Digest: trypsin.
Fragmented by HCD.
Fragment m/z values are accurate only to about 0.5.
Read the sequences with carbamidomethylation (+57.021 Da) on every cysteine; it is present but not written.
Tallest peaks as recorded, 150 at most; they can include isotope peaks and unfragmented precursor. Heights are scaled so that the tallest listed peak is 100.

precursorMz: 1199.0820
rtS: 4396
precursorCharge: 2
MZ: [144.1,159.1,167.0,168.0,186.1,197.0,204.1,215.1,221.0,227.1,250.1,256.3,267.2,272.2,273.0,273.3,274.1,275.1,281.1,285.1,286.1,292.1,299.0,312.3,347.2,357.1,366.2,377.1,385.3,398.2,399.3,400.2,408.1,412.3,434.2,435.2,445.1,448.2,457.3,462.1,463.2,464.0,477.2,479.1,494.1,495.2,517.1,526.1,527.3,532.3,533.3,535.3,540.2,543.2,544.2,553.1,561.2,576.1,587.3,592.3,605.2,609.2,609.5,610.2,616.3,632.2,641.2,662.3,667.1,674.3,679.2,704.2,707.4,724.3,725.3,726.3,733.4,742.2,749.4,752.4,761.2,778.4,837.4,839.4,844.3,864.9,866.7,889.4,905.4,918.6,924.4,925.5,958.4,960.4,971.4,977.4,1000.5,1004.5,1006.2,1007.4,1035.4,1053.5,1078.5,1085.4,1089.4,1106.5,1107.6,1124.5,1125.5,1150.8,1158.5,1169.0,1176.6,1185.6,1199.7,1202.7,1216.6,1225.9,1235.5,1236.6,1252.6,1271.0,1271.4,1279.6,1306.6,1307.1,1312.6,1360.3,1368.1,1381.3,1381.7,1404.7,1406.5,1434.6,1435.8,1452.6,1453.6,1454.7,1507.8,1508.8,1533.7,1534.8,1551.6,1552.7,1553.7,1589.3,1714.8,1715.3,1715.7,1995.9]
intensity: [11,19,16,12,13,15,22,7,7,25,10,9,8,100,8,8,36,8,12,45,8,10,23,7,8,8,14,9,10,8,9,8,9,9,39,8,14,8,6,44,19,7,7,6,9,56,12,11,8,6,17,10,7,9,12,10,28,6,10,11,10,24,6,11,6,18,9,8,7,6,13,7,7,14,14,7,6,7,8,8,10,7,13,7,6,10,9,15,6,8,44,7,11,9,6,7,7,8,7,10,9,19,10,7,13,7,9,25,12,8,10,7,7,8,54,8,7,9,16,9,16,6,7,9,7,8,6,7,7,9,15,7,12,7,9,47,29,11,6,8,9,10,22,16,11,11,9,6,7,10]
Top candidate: TGLIPSNYVAEQAESIDNPLHE, probability 99%
PTMs: none; Molecular formula: C104H161N27O38; Theoretical neutral mass: 2396.1496 Da; Error: -0.1 ppm; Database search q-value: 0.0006; Order not fixed by the main ion series: T1-G2, P5-N7, H21-E22
Peaks accounted for: 285.1 y2; 398.2 y3; 495.2 y4; 609.2 y5; 724.3 y6; 837.4 y7; 924.4 y8; 1053.5 y9; 1124.5 y10; 1252.6 y11; 1381.7 y12; 1452.6 y13; 1551.6 y14; 1714.8 y15; 159.1 b2; 272.2 b3; 385.3 b4; 267.2 y2-H2O; 477.2 y4-H2O; 592.3 y5-NH3; 707.4 y6-NH3; 1035.4 y9-H2O; 1106.5 y10-H2O; 1235.5 y11-NH3; 1434.6 y13-H2O; 1533.7 y14-H2O; 1995.9 y18-NH3; 925.5 y8 isotope; 1125.5 y10 isotope; 1236.6 y11-NH3 isotope; 1453.6 y13 isotope; 1552.7 y14 isotope